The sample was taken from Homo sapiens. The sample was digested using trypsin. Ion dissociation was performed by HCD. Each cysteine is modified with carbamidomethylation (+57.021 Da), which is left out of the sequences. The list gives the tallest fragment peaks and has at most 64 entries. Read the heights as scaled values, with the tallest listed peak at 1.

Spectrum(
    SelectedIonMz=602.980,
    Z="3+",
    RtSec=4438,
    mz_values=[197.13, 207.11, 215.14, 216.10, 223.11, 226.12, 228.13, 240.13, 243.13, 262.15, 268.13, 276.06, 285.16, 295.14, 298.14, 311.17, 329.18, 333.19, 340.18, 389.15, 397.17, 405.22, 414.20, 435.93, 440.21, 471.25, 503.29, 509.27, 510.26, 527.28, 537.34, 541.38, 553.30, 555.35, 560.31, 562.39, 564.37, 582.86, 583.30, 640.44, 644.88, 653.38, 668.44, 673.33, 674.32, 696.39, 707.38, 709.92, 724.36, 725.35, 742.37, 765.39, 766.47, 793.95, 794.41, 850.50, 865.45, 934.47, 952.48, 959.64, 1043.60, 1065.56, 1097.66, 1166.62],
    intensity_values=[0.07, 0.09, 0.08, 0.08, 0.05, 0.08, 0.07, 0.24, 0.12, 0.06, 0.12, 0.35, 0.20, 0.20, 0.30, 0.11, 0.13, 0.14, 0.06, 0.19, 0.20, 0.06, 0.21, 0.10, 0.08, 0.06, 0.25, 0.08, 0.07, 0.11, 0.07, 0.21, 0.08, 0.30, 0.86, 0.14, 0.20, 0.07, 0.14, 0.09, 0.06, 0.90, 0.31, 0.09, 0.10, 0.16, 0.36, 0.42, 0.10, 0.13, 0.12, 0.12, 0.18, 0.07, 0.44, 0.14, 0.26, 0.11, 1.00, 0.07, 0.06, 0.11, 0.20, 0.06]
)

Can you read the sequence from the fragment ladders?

Charge 3+ and m/z 602.980 put the neutral mass of the precursor at 1805.918 Da.

Reading the y ions from the C-terminus, with water plus a proton (19.018) as the start:
y2 262.15: +243.13 = a gap (could be D + K, or R + S, in either order)
y3 333.19: +71.04 = A
y5 503.29: +170.10 = a gap (could be A + V, or G + L/I, in either order)
y6 560.31: +57.02 = G
y7 707.38: +147.07 = F
y8 794.41: +87.03 = S
y9 865.45: +71.04 = A
y10 952.48: +87.03 = S
y11 1065.56: +113.08 = L/I
y12 1166.62: +101.06 = T
How far from the last y ion to MH+? 640.31 = a gap that this step does not resolve

The b ions, taken from the N-terminus, build up from a proton (1.007):
b2 285.16: +284.15 = a gap (could be Q + R, in either order)
b3 414.20: +129.04 = E
b4 527.28: +113.08 = L/I
b6 742.37: +215.09 = a gap (could be N + T, or Q + S, in either order)

The complement of y 1166.62 lies 114.03 from b 527.28: N

Reading, N- to C-terminus: [gap 284.15]ELNTLSASFG[gap 170.10]A[gap 243.13] (unresolved stretches are given as masses). Each L may be isoleucine.

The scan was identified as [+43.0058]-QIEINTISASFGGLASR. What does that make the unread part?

[+43.0058]-QI weighs 284.148, for the gap of 284.15.
GL weighs 170.106, for the gap of 170.10.
SR weighs 243.133, for the gap of 243.13.
Its calculated mass is 1805.927 Da, and the precursor gives 1805.918.

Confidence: 99%
Peaks accounted for:
y10: 952.48
y6: 560.31
y8: 794.41
y7: 707.38
y9: 865.45
y5: 503.29
b3: 414.20
b3-NH3: 397.17
b2: 285.16
y3: 333.19
int(INT): 329.18
int(IE): 243.13
b6: 742.37
b2-NH3: 268.13
int(INT-H2O): 311.17
b4: 527.28
y10-H2O: 934.47
y11: 1065.56
b6-H2O: 724.36
int(TI): 215.14
b4-H2O: 509.27
int(NT): 216.10
int(TI-H2O): 197.13
int(IN): 228.13
y2: 262.15
y12: 1166.62